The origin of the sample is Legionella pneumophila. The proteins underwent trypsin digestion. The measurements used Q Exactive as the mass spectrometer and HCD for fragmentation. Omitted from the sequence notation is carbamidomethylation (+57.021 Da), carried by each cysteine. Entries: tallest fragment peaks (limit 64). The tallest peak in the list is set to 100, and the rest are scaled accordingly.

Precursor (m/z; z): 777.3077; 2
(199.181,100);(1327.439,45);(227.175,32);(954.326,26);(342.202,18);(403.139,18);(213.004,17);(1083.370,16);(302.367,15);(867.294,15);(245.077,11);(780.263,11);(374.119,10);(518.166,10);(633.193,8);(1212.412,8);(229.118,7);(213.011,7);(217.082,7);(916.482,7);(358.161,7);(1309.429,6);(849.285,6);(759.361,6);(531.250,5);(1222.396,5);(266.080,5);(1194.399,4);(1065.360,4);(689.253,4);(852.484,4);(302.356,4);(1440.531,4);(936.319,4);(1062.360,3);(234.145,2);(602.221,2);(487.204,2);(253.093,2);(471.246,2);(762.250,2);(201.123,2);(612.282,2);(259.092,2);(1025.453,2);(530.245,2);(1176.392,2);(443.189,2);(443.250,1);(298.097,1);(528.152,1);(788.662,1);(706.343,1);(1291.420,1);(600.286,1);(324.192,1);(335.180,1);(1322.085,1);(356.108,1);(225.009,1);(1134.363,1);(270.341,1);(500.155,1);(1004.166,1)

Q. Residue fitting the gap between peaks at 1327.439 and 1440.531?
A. The observed gap, 113.092, agrees with the residue mass of leucine or isoleucine (L/I), 113.084.

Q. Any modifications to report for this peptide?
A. None to report.

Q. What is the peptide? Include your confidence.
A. IIDEESSFDDHCS (firm)

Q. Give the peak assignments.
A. 199.181 = a2; 201.123 = internal ID-CO; 217.082 = internal ES; 227.175 = b2; 229.118 = internal ID; 245.077 = internal DE; 253.093 = internal DH; 259.092 = internal EE; 266.080 = y2; 298.097 = internal HC; 324.192 = b3-H2O; 342.202 = b3; 356.108 = internal DEE-H2O; 358.161 = internal IDE; 374.119 = internal DEE; 403.139 = y3; 443.250 = a4; 471.246 = b4; 487.204 = internal IDEE; 500.155 = y4-H2O; 518.166 = y4; 528.152 = internal DDHC; 600.286 = b5; 633.193 = y5; 762.250 = y6-H2O; 780.263 = y6; 849.285 = y7-H2O; 867.294 = y7; 936.319 = y8-H2O; 954.326 = y8; 1065.360 = y9-H2O; 1083.370 = y9; 1194.399 = y10-H2O; 1212.412 = y10; 1309.429 = y11-H2O; 1327.439 = y11; 1440.531 = y12

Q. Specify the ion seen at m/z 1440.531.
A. Peak at m/z 1440.531, assigned y12: the last 12 residues (IDEESSFDDHCS), charge 1+.

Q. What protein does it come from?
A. Glycosyltransferase (JBJ86_06435, A0AAN5PHC5), residues 331 to 343; the same sequence is also encoded elsewhere (other genes: 2).

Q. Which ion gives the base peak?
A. m/z 199.181: a2, the first 2 residues (II), charge 1+, minus CO.